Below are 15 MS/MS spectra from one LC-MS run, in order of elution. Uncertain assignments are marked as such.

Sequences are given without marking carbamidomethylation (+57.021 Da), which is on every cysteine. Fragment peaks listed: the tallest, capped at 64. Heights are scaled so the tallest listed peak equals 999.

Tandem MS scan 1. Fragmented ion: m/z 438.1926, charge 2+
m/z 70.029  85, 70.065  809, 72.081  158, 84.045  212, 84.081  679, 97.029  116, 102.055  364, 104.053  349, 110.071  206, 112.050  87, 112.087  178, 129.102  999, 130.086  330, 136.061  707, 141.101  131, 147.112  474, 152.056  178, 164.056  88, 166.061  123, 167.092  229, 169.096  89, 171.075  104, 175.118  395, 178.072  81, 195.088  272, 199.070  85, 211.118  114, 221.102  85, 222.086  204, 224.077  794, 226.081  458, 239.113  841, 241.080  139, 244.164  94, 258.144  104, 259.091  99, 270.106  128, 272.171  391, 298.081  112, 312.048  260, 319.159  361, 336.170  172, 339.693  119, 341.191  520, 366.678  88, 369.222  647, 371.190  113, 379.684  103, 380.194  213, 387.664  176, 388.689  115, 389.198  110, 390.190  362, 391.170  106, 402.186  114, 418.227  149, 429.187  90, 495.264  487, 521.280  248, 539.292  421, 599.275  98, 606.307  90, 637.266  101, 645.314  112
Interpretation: THTS[Phospho]PPR
Probability correct: 70%
Lower-ranked matches: THT[Phospho]SPPR 25%
Measured neutral mass: 874.371 Da
Peak labels, taking the likeliest candidate: 175.12 y1+, 272.17 y2+, 369.22 y3+, 637.27 y5+, 387.66 y6++, 239.11 b2+, 539.29 y5-H3PO4+, 221.10 b2-H2O+, 211.12 a2+, 389.20 precursor-H3PO4++, 429.19 precursor-H2O++, 70.07 imm P, 110.07 imm H, 112.09 imm R-NH3

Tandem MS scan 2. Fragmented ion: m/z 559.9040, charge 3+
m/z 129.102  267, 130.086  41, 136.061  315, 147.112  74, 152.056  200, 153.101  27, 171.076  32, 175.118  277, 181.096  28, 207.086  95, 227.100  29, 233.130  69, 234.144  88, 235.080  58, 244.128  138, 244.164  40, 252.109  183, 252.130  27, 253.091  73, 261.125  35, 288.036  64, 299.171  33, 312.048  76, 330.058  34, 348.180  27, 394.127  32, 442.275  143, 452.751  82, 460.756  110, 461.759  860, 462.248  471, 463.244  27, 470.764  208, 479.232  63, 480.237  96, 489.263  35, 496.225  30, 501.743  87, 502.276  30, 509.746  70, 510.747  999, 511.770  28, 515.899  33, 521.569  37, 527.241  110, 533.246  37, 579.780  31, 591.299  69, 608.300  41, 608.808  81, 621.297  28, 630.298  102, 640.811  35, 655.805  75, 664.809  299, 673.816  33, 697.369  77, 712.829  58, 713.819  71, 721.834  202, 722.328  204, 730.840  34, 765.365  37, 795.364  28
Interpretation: HNS[Phospho]TTSSTSSGGYRR
Probability correct: 70%
Lower-ranked matches: HNST[Phospho]TSSTSSGGYRR 15%
Measured neutral mass: 1676.690 Da
Peak labels, taking the likeliest candidate: 175.12 y1+, 348.18 y6++, 579.78 y11++, 630.30 y12++, 252.11 b2+, 591.30 y5-NH3+, 765.37 y7-NH3+, 621.30 y12-H2O++, 664.81 y13-H3PO4++, 721.83 y14-H3PO4++, 235.08 b2-NH3+, 527.24 precursor-H3PO4+++

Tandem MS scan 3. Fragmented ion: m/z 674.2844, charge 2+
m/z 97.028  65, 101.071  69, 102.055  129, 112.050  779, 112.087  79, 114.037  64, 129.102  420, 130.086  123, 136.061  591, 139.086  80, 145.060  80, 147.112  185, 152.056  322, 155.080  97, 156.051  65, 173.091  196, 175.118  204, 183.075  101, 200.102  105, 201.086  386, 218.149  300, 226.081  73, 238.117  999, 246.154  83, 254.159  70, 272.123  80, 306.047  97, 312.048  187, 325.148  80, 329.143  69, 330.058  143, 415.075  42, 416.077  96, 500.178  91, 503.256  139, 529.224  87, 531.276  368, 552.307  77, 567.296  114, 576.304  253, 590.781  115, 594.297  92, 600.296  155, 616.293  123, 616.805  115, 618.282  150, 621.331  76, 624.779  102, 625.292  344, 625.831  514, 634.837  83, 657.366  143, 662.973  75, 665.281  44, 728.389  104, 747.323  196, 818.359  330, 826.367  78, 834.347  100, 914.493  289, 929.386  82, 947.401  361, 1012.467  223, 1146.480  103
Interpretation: S[Phospho]PASVKS[Phospho]PSEAK
Probability correct: 99%
PTMs: phosphorylation on S1 and phosphorylation on S7
Theoretical neutral mass: 1346.5520 Da
Measured neutral mass: 1346.554 Da
Peak labels: 147.11 y1+, 218.15 y2+, 531.28 y5+, 826.37 y7+, 1012.47 y9+, 590.78 y11++, 129.10 y1-H2O+, 130.09 y1-NH3+, 600.30 y6-H3PO4+, 728.39 y7-H3PO4+, 914.49 y9-H3PO4+, 238.12 b3-H3PO4+, 325.15 b4-H3PO4+, 552.31 b6-H3PO4+, 625.29 precursor-H3PO4++, 665.28 precursor-H2O++, 102.06 imm E

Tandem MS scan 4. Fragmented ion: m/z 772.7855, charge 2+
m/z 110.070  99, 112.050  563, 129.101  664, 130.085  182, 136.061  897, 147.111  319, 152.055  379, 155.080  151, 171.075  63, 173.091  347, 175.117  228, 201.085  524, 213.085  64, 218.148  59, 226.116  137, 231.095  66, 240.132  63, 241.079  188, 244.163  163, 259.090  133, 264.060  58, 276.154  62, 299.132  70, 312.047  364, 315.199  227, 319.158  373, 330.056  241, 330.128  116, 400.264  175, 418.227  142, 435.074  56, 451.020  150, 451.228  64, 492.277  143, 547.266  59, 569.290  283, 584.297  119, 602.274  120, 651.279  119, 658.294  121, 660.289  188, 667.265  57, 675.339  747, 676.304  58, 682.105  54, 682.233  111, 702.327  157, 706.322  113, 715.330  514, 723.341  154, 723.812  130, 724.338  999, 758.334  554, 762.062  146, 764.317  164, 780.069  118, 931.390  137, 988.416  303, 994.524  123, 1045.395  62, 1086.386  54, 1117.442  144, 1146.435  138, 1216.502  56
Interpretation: AEEEGGS[Phospho]EEEVGDK
Probability correct: 99%
PTMs: phosphorylation on S7
Theoretical neutral mass: 1543.5563 Da
Measured neutral mass: 1543.556 Da
Peak labels: 147.11 y1+, 319.16 y3+, 418.23 y4+, 547.27 y5+, 676.30 y6+, 1086.39 y10+, 201.09 b2+, 330.13 b3+, 129.10 y1-H2O+, 130.09 y1-NH3+, 658.29 y6-H2O+, 931.39 y9-H3PO4+, 988.42 y10-H3PO4+, 1117.44 y11-H3PO4+, 173.09 a2+

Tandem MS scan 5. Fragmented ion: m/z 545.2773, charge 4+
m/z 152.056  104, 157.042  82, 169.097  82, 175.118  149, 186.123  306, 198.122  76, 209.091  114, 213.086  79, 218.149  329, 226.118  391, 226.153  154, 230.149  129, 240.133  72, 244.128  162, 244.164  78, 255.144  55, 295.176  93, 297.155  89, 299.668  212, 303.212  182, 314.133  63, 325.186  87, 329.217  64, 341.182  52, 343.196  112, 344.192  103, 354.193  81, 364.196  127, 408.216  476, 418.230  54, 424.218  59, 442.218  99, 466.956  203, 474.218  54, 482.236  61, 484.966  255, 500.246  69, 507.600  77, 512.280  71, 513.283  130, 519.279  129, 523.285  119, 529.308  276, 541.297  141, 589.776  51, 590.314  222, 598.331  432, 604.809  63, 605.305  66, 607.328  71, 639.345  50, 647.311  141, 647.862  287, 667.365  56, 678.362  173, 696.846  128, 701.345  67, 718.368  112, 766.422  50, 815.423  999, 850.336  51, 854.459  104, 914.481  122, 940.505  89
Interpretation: GKSASS[Phospho]PKPDTKVPQATAEAK
Probability correct: 70%
Lower-ranked matches: GKSAS[Phospho]SPKPDTKVPQATAEAK 25%
Measured neutral mass: 2177.080 Da
Peak labels, taking the likeliest candidate: 218.15 y2+, 418.23 y4+, 519.28 y5+, 590.31 y6+, 718.37 y7+, 815.42 y8+, 408.22 y8++, 914.48 y9+, 678.36 y13++, 186.12 b2+, 344.19 b4+, 701.35 y7-NH3+, 513.28 y10-NH3++, 169.10 b2-NH3+, 255.14 b3-H2O+, 500.25 b6-H3PO4+, 226.12 internal-ATA-H2O, 244.13 internal-ATA, 297.16 internal-PQA, 314.13 internal-PDT, 325.19 internal-VPQ, 329.22 internal-TKV, 341.18 internal-KPD, 541.30 internal-PDTKV

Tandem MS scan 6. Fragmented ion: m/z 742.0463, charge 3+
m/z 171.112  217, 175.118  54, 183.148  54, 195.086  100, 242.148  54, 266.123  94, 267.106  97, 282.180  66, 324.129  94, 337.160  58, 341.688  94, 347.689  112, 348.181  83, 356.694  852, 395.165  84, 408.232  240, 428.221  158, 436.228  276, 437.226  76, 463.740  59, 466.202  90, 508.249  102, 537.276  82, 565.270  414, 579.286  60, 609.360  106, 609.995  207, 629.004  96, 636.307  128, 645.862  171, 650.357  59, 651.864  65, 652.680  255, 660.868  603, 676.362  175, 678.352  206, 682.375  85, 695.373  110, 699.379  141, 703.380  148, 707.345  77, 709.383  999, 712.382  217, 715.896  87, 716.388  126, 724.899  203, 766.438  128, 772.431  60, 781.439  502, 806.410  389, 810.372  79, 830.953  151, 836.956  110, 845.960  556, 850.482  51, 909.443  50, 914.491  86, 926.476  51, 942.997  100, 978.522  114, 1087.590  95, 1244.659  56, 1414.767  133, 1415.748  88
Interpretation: VAAGHELQPLAIVDQRPS[Phospho]SR
Probability correct: 50%
Lower-ranked matches: VAAGHELQPLAIVDQRPSS[Phospho]R 50%
Measured neutral mass: 2223.117 Da
Peak labels, taking the likeliest candidate: 175.12 y1+, 171.11 b2+, 242.15 b3+, 436.23 b5+, 565.27 b6+, 678.35 b7+, 806.41 b8+, 1087.59 b11+, 1414.77 b14+, 428.22 y4-H3PO4+, 712.38 y6-H3PO4+, 356.69 y6-H3PO4++, 926.48 y8-H3PO4+, 463.74 y8-H3PO4++, 660.87 y12-H3PO4++, 724.90 y13-H3PO4++, 781.44 y14-H3PO4++, 845.96 y15-H3PO4++, 914.49 y16-H3PO4++, 943.00 y17-H3PO4++, 978.52 y18-H3PO4++, 699.38 b14-NH3++, 408.23 a5+, 537.28 a6+, 650.36 a7+, 709.38 precursor-H3PO4+++, 195.09 internal-GH, 266.12 internal-AGH, 267.11 internal-HE, 282.18 internal-PLA, 324.13 internal-GHE, 337.16 internal-AAGH, 395.17 internal-AGHE, 508.25 internal-HELQ, 609.36 internal-PLAIVD

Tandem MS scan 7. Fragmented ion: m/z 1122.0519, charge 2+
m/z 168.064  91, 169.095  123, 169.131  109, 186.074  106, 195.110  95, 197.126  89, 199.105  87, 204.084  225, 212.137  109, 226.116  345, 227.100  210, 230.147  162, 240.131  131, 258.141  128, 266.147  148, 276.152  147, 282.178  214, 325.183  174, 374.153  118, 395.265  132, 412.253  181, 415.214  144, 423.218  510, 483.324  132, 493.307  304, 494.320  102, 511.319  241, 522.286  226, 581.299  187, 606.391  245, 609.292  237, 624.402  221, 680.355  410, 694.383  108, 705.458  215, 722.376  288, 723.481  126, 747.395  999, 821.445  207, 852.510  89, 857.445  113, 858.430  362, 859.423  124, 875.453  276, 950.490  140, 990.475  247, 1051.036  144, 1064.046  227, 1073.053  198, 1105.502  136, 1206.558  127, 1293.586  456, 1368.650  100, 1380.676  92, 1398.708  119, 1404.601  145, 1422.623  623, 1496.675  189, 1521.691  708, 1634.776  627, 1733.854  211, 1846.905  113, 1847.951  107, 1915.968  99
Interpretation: KTS[Phospho]LVIVESTDDQPQVFEK
Probability correct: 90%
Lower-ranked matches: KT[Phospho]SLVIVESTDDQPQVFEK 5%
PTMs: phosphorylation on S3
Theoretical neutral mass: 2242.0770 Da
Measured neutral mass: 2242.089 Da
Peak labels, taking the likeliest candidate: 276.15 y2+, 423.22 y3+, 522.29 y4+, 747.40 y6+, 875.45 y7+, 990.48 y8+, 1105.50 y9+, 1206.56 y10+, 1293.59 y11+, 1422.62 y12+, 1521.69 y13+, 1634.78 y14+, 1733.85 y15+, 1846.91 y16+, 230.15 b2+, 609.29 b5+, 722.38 b6+, 821.45 b7+, 950.49 b8+, 1496.68 b13+, 258.14 y2-H2O+, 857.45 y7-H2O+, 858.43 y7-NH3+, 1404.60 y12-H2O+, 212.14 b2-H2O+, 412.25 b4-H3PO4+, 511.32 b5-H3PO4+, 624.40 b6-H3PO4+, 852.51 b8-H3PO4+, 1398.71 b13-H3PO4+, 581.30 a5+, 694.38 a6+, 1073.05 precursor-H3PO4++, 226.12 internal-QP, 325.18 internal-PQV

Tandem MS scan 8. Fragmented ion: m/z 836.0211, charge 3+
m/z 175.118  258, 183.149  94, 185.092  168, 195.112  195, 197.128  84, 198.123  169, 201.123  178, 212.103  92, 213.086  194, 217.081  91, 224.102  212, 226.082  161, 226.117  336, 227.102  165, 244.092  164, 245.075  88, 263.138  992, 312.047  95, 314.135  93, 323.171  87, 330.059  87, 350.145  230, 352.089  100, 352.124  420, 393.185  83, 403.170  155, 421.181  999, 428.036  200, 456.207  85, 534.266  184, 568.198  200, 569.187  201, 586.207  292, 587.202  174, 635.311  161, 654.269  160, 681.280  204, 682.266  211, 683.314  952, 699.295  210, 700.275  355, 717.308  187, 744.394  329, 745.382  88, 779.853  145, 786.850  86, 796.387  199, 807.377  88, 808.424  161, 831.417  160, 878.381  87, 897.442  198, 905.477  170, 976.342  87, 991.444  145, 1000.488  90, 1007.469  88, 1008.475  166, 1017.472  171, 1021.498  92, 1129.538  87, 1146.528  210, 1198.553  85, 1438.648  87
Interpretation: ENGSDTLPSS[Phospho]PGSGDQTLPDHAPF
Probability correct: 75%
Lower-ranked matches: ENGSDTLPS[Phospho]SPGSGDQTLPDHAPF 10%
Measured neutral mass: 2505.041 Da
Peak labels, taking the likeliest candidate: 263.14 y2+, 683.31 y6+, 796.39 y7+, 897.44 y8+, 1438.65 y14+, 244.09 b2+, 717.31 b7+, 1008.48 y9-NH3+, 226.08 b2-H2O+, 586.21 b6-H2O+, 587.20 b6-NH3+, 699.30 b7-H2O+, 700.28 b7-NH3+, 350.15 internal-PDH, 352.09 internal-PSS[Phospho], 421.18 internal-PDHA

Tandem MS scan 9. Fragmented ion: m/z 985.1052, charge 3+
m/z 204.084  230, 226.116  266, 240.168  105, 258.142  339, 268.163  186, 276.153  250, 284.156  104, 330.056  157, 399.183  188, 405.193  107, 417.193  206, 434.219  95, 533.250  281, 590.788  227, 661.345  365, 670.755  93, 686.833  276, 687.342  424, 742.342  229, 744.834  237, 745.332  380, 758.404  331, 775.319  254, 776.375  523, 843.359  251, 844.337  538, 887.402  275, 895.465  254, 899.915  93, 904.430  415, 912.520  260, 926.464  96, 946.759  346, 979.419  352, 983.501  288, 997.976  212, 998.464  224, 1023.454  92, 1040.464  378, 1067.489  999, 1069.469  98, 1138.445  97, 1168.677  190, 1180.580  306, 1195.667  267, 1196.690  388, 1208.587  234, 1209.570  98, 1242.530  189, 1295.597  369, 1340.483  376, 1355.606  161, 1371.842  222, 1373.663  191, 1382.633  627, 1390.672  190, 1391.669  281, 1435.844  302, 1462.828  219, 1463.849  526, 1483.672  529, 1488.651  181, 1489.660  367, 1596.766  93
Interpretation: QGFSDKES[Phospho]PVSDLTSDLYQDKQEEK
Probability correct: 90%
Lower-ranked matches: QGFS[Phospho]DKESPVSDLTSDLYQDKQEEK 5%
PTMs: phosphorylation on S8
Theoretical neutral mass: 2952.2914 Da
Measured neutral mass: 2952.294 Da
Peak labels, taking the likeliest candidate: 276.15 y2+, 405.19 y3+, 533.25 y4+, 661.35 y5+, 776.38 y6+, 904.43 y7+, 1067.49 y8+, 1180.58 y9+, 590.79 y9++, 1295.60 y10+, 1382.63 y11+, 1483.67 y12+, 742.34 y12++, 1596.77 y13+, 899.92 y15++, 997.98 y17++, 258.14 y2-H2O+, 887.40 y7-NH3+, 775.32 b7-NH3+, 1138.45 b10-NH3+, 1340.48 b12-NH3+, 670.76 b12-NH3++, 1040.46 b19-H3PO4++, 979.42 precursor-NH3+++, 284.16 internal-PVS, 399.18 internal-PVSD, 417.19 internal-SDLT

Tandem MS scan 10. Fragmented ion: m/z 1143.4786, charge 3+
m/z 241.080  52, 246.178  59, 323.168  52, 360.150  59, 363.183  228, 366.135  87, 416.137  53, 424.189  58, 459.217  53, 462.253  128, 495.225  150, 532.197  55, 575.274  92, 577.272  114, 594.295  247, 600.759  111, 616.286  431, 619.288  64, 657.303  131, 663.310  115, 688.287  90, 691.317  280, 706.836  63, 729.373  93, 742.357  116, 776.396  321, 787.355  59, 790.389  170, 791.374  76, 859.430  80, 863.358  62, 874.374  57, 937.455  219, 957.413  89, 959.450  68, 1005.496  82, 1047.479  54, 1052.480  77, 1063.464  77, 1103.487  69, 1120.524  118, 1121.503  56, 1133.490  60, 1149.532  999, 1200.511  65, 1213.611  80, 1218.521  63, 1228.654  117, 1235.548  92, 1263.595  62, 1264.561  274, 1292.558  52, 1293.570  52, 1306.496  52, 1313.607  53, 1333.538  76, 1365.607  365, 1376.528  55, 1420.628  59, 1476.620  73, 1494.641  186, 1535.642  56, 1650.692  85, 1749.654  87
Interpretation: ASAGHAVS[Phospho]ITQDDGGADDWETDPDFVNDVSEK
Probability correct: 98%
PTMs: phosphorylation on S8
Theoretical neutral mass: 3427.4001 Da
Measured neutral mass: 3427.414 Da
Peak labels: 363.18 y3+, 462.25 y4+, 577.27 y5+, 691.32 y6+, 790.39 y7+, 937.46 y8+, 1052.48 y9+, 1149.53 y10+, 575.27 y10++, 1264.56 y11+, 1365.61 y12+, 1494.64 y13+, 424.19 b5+, 495.23 b6+, 594.30 b7+, 874.37 b9+, 1103.49 b11+, 1218.52 b12+, 1333.54 b13+, 1476.62 y13-H2O+, 663.31 b8-H3PO4+, 776.40 b9-H3PO4+, 957.41 b10-H2O+, 1005.50 b11-H3PO4+, 1120.52 b12-H3PO4+, 1200.51 b12-H2O+, 600.76 b12-H2O++, 1235.55 b13-H3PO4+, 1292.56 b14-H3PO4+, 1420.63 b16-H3PO4+, 1535.64 b17-H3PO4+, 1650.69 b18-H3PO4+, 360.15 internal-PDF, 416.14 internal-QDDG, 459.22 internal-PDFV, 532.20 internal-DWET, 688.29 internal-PDFVND, 1293.57 b14-H3PO4+ iso1

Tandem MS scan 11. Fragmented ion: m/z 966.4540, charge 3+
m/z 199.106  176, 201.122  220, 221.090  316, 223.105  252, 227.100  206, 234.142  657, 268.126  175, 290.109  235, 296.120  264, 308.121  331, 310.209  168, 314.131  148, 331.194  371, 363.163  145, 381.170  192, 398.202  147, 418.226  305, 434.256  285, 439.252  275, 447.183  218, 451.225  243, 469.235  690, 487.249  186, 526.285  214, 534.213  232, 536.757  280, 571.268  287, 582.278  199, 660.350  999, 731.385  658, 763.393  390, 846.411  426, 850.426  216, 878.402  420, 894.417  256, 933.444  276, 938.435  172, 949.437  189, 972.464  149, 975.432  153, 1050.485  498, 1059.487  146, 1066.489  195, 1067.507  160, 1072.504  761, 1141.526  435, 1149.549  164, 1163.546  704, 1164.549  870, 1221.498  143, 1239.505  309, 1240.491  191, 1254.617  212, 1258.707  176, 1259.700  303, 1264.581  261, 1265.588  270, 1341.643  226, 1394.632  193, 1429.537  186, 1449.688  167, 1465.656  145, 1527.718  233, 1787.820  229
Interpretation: SLGTGAPVIESPYGESIS[Phospho]PEDAPESISK
Probability correct: 90%
PTMs: phosphorylation on S18
Theoretical neutral mass: 2896.3267 Da
Measured neutral mass: 2896.340 Da
Peak labels: 234.14 y2+, 434.26 y4+, 660.35 y6+, 731.39 y7+, 846.41 y8+, 1072.50 y10+, 536.76 y10++, 1239.51 y11+, 201.12 b2+, 487.25 b6+, 1141.53 y11-H3PO4+, 1221.50 y11-H2O+, 571.27 y11-H3PO4++, 1341.64 y13-H3PO4+, 1787.82 y17-H3PO4+, 894.42 y17-H3PO4++, 398.20 b5-H2O+, 469.24 b6-H2O+, 1254.62 b13-H2O+, 1527.72 b16-H2O+, 199.11 internal-PE-CO, 221.09 internal-YG, 227.10 internal-PE, 296.12 internal-ESP-H2O, 310.21 internal-PVI, 314.13 internal-ESP, 439.25 internal-PVIE, 447.18 internal-PYGE, 526.29 internal-PVIES, 534.21 internal-PYGES

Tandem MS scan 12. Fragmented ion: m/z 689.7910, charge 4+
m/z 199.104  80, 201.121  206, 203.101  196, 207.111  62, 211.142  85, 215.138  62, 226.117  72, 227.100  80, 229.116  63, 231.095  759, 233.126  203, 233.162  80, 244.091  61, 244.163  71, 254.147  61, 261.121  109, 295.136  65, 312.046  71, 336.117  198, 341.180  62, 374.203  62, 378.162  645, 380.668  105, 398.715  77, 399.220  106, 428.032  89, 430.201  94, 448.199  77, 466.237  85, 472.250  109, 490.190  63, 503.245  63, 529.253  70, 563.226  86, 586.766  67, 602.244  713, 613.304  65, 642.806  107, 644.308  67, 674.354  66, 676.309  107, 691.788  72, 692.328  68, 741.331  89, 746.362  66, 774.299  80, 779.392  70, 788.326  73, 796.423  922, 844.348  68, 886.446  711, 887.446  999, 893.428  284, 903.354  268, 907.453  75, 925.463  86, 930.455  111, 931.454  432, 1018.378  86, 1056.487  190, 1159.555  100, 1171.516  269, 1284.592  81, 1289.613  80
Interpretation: GRTDGDWDDQEVLDYFS[Phospho]DKESAK
Probability correct: 60%
Lower-ranked matches: GRTDGDWDDQEVLDYFSDKES[Phospho]AK 40%
Measured neutral mass: 2755.135 Da
Peak labels, taking the likeliest candidate: 844.35 y7+, 691.79 y11++, 741.33 y12++, 430.20 b4+, 602.24 b6+, 788.33 b7+, 903.35 b8+, 1018.38 b9+, 201.12 y2-NH3+, 746.36 y7-H3PO4+, 893.43 y8-H3PO4+, 1056.49 y9-H3PO4+, 1171.52 y10-H3PO4+, 1284.59 y11-H3PO4+, 642.81 y11-H3PO4++, 692.33 y12-H3PO4++

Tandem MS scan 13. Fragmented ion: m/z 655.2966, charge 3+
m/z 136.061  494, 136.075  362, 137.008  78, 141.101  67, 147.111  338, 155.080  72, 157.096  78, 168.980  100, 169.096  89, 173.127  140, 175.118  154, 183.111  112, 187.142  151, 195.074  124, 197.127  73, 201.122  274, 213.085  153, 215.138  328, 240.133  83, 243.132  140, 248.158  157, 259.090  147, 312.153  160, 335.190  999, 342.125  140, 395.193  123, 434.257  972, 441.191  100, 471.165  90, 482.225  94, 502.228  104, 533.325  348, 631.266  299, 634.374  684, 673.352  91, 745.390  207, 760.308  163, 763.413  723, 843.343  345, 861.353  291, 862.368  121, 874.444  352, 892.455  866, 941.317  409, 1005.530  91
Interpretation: VGES[Phospho]FEETLEETVVSTK
Probability correct: 99%
PTMs: phosphorylation on S4
Theoretical neutral mass: 1962.8711 Da
Measured neutral mass: 1962.868 Da
Peak labels: 147.11 y1+, 248.16 y2+, 335.19 y3+, 434.26 y4+, 533.33 y5+, 634.37 y6+, 763.41 y7+, 892.46 y8+, 1005.53 y9+, 157.10 b2+, 874.44 y8-H2O+, 502.23 b5-H3PO4+, 631.27 b6-H3PO4+, 760.31 b7-H3PO4+, 861.35 b8-H3PO4+, 941.32 b8-H2O+, 173.13 internal-TV-CO, 183.11 internal-TV-H2O, 187.14 internal-TL-CO, 197.13 internal-TL-H2O, 201.12 internal-TV, 215.14 internal-TL, 243.13 internal-LE, 259.09 internal-EE

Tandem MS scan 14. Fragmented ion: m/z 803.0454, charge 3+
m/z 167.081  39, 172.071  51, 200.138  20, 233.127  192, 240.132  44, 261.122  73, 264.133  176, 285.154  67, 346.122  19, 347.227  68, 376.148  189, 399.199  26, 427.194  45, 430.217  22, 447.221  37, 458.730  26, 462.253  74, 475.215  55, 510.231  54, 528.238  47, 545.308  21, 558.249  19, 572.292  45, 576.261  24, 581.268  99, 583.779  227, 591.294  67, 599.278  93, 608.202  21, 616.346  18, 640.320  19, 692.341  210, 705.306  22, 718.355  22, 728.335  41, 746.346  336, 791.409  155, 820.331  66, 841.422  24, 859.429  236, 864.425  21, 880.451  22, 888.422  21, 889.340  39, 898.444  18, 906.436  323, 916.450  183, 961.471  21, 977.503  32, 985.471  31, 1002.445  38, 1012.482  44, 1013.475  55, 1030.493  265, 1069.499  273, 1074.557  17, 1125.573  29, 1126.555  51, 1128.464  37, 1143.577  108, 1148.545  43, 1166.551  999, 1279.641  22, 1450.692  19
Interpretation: S[Phospho]PPYTAFLGNLPYDVTEDSIK
Probability correct: 99%
PTMs: phosphorylation on S1
Theoretical neutral mass: 2406.1032 Da
Measured neutral mass: 2406.114 Da
Peak labels: 347.23 y3+, 462.25 y4+, 591.29 y5+, 692.34 y6+, 791.41 y7+, 906.44 y8+, 1069.50 y9+, 1166.55 y10+, 583.78 y10++, 1279.64 y11+, 640.32 y11++, 1450.69 y13+, 1128.46 b10+, 888.42 y8-H2O+, 1148.55 y10-H2O+, 167.08 b2-H3PO4+, 264.13 b3-H3PO4+, 427.19 b4-H3PO4+, 528.24 b5-H3PO4+, 608.20 b5-H2O+, 599.28 b6-H3PO4+, 746.35 b7-H3PO4+, 859.43 b8-H3PO4+, 916.45 b9-H3PO4+, 1030.49 b10-H3PO4+, 1143.58 b11-H3PO4+, 172.07 internal-GN, 233.13 internal-PY-CO, 261.12 internal-PY, 285.15 internal-LGN, 346.12 internal-TED, 376.15 internal-PYD, 475.22 internal-PYDV, 576.26 internal-PYDVT, 705.31 internal-PYDVTE

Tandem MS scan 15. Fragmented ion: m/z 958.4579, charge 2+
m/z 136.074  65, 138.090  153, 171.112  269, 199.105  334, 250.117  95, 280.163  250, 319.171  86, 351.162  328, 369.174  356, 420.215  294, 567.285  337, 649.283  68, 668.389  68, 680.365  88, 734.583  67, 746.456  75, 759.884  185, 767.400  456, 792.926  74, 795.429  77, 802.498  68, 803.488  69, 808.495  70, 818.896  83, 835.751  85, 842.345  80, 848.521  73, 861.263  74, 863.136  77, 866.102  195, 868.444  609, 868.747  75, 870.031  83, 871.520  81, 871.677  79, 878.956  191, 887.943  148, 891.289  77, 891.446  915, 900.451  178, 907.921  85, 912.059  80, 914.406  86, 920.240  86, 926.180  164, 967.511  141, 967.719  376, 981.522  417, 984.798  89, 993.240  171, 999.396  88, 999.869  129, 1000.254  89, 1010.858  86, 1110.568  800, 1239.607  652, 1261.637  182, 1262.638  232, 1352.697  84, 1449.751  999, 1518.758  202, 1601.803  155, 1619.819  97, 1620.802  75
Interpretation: TPTS[Phospho]PLEELTSLFTSGR
Probability correct: 99%
PTMs: phosphorylation on S4
Theoretical neutral mass: 1914.8976 Da
Measured neutral mass: 1914.901 Da
Peak labels: 319.17 y3+, 420.22 y4+, 567.29 y5+, 680.37 y6+, 767.40 y7+, 868.44 y8+, 981.52 y9+, 1110.57 y10+, 1239.61 y11+, 1352.70 y12+, 1449.75 y13+, 907.92 y16++, 199.11 b2+, 1518.76 y14-H3PO4+, 759.88 y14-H3PO4++, 1619.82 y15-H3PO4+, 369.17 b4-H3PO4+, 171.11 a2+

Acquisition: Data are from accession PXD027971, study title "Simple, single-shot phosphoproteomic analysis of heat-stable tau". Organisms in this study: Macaca mulatta and Rattus norvegicus. Protease for the digest: trypsin. Instrument for these spectra: Q Exactive.